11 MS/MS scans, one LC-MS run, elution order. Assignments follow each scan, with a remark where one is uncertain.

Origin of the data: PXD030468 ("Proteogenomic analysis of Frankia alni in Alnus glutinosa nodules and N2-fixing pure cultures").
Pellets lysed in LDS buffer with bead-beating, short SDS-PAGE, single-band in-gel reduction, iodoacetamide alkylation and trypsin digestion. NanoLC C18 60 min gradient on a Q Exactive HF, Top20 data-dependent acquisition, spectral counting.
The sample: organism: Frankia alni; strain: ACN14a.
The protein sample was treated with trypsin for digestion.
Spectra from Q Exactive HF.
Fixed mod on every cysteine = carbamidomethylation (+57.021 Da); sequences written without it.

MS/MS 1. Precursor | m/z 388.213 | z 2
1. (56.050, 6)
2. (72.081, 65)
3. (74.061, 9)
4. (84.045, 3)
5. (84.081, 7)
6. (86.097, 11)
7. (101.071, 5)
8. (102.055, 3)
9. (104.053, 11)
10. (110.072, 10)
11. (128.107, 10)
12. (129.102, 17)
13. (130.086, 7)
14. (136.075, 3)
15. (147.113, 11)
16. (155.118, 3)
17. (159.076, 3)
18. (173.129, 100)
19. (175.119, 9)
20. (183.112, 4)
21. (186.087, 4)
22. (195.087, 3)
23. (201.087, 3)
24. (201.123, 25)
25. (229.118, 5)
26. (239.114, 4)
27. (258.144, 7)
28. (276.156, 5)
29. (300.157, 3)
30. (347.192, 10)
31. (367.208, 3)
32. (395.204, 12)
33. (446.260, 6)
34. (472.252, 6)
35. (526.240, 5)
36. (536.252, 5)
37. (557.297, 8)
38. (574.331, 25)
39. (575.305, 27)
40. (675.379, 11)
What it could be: no peptide assigned

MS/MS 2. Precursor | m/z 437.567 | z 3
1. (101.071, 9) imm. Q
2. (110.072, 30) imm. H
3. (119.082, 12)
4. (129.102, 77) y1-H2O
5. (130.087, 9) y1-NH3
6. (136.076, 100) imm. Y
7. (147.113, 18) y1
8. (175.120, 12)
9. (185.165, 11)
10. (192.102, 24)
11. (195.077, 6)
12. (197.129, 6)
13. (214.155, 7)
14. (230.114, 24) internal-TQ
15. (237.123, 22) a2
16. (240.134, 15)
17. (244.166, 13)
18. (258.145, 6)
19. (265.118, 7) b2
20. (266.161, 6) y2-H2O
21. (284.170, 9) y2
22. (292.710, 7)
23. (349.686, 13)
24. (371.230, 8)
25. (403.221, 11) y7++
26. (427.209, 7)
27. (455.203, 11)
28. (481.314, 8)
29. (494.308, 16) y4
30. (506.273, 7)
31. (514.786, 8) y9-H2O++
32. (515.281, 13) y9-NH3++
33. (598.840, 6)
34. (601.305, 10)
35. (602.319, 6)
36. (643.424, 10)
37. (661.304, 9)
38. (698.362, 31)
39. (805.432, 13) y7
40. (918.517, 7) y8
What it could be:
1) YTQISSHPLHK (95%)

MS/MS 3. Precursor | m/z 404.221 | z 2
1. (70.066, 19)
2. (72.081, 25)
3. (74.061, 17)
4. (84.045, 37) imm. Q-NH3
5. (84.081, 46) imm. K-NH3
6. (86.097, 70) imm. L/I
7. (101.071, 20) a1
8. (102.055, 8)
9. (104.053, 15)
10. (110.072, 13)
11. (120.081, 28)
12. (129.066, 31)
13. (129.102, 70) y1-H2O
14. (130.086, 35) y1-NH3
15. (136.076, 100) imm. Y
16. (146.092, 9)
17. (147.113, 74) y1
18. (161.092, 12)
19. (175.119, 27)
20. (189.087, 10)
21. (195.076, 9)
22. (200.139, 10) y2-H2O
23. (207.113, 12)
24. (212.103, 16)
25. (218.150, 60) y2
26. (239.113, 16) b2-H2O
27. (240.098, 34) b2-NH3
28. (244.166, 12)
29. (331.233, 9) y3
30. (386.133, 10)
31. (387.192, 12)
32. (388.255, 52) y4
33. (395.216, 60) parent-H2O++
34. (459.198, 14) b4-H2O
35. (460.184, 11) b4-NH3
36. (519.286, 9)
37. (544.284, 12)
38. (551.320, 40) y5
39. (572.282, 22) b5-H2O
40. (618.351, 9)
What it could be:
1) QQYGLAK (95%)

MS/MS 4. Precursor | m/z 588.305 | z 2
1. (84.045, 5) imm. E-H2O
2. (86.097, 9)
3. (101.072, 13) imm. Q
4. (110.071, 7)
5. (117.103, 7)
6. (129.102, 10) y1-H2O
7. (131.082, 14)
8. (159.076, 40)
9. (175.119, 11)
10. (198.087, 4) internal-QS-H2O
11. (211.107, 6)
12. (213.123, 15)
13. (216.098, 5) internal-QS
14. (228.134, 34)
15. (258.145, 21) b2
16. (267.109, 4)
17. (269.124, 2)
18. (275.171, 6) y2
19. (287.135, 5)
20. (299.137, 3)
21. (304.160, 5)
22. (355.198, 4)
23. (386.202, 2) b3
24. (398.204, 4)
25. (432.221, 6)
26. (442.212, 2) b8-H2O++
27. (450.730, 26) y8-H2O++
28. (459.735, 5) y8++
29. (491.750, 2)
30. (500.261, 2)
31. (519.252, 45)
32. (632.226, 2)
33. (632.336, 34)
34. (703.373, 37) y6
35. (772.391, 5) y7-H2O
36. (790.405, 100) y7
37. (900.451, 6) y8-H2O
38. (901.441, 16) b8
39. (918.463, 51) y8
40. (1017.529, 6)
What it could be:
1) KEQSQSVNQK (45%)

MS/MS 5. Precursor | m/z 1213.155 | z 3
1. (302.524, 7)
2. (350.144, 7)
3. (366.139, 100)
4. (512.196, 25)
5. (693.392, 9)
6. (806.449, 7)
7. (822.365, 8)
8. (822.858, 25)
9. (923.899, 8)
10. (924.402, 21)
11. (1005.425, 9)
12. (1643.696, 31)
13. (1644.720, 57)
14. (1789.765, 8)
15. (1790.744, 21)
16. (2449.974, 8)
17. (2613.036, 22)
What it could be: no peptide assigned

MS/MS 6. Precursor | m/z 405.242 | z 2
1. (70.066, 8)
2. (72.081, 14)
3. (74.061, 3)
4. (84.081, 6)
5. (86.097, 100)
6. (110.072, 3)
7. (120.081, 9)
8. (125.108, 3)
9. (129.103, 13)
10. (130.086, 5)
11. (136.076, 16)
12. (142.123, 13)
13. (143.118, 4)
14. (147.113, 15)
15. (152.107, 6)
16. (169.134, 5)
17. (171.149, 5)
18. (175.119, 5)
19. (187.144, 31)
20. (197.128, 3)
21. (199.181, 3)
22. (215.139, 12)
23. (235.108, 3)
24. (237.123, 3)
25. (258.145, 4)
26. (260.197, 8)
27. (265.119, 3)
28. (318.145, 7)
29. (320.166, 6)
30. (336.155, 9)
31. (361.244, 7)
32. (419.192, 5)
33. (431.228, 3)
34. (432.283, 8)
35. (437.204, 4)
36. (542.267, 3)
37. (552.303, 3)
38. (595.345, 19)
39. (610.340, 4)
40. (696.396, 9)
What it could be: unknown

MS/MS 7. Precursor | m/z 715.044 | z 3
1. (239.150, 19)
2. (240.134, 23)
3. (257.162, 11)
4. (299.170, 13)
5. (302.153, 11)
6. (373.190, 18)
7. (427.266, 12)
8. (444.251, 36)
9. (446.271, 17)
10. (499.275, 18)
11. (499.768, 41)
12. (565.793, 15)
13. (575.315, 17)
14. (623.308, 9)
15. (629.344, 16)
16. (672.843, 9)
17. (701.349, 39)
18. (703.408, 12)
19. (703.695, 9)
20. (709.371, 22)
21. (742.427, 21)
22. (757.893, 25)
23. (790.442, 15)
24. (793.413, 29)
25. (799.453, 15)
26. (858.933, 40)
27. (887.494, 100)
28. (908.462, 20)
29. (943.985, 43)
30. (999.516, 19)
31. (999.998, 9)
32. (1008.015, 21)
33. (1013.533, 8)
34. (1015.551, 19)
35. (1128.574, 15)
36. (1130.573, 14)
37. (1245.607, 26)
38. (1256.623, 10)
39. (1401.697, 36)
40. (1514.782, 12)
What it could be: none found

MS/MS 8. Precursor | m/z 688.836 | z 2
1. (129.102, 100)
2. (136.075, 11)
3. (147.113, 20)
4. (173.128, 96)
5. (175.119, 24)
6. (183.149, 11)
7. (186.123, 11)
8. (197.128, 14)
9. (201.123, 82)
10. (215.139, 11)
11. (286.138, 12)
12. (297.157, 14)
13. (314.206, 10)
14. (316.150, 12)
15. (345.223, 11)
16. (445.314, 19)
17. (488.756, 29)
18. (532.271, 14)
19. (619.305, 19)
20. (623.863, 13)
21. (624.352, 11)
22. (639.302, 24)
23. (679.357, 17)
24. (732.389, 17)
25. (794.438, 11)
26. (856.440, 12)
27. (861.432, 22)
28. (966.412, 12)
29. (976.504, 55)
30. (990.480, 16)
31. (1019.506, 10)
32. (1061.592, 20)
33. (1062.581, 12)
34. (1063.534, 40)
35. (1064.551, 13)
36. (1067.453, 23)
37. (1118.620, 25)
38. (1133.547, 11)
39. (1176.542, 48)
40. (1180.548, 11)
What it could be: no confident match

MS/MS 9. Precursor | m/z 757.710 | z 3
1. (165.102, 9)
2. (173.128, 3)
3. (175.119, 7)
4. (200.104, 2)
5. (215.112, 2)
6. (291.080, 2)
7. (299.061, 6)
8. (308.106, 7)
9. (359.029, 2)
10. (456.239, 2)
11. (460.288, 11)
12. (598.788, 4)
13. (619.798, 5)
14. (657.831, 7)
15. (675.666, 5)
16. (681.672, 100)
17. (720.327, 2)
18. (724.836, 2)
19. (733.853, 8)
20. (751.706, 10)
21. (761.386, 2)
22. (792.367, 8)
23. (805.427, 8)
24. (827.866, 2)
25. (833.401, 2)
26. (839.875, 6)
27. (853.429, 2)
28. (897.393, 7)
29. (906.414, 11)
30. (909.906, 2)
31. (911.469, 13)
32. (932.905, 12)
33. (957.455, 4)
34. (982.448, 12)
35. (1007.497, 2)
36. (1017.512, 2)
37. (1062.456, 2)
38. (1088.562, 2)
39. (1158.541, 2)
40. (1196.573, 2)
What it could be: unidentified

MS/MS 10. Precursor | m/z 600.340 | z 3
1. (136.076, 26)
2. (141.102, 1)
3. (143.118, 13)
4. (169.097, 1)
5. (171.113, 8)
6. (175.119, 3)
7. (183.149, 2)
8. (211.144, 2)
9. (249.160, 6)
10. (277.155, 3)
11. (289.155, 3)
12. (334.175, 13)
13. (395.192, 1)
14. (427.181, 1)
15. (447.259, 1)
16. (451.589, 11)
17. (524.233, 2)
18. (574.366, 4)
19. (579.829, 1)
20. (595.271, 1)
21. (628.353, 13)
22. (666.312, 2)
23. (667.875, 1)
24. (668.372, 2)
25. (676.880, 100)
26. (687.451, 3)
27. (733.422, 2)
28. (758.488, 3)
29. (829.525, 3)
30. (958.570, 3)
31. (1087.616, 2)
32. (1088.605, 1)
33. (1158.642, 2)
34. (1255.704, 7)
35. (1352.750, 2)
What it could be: none found

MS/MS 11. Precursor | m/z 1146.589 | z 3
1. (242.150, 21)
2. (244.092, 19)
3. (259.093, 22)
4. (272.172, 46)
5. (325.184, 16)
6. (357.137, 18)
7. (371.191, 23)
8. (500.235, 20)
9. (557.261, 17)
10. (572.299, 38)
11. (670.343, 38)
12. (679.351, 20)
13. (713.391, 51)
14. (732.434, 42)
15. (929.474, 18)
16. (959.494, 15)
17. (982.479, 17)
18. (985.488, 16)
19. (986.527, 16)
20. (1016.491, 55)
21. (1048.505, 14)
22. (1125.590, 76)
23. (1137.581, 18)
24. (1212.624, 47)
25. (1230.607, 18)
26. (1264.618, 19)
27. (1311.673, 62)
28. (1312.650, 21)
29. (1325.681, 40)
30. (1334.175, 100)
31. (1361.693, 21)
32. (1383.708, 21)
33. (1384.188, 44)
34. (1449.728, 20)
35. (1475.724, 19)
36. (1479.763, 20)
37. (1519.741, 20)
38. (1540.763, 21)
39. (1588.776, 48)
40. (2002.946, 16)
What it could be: unidentified